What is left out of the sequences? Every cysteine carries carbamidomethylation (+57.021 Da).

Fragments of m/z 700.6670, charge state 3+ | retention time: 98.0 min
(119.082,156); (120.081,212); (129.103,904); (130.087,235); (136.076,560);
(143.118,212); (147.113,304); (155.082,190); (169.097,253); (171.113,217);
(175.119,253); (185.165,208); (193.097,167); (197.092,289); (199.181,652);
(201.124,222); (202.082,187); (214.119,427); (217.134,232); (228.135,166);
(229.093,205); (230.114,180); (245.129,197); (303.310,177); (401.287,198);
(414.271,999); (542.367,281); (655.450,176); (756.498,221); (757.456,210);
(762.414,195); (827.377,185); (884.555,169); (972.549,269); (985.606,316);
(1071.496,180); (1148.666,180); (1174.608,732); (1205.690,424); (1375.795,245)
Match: DASLTNQDALPFYTEGETK, probability 60%
Peak labels: y1-H2O 129.103 | imm Y 136.076 | y1 147.113 | y1-NH3 130.087 | imm F 120.081 | y7 827.377 | y9 1071.496
Apparently also in the isolation window: LLSDSQQLDILR, 2+, precursor 700.90. Ions: y1 175.119 | y3 401.287 | y6 757.456 | y8 972.549 | y10 1174.608

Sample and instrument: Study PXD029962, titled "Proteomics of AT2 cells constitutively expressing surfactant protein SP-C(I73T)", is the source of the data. Taxonomy: Mus musculus. The sample: strain: C57BL/6J; material: isolated lung alveolar type 2 cells; genotype: Sftpc I73T knock-in with Emc3 deletion in AT2 cells (I73T/CreERT;Emc3 flox/flox). Digestion was done with trypsin. Run on Q Exactive HF, fragmented with HCD.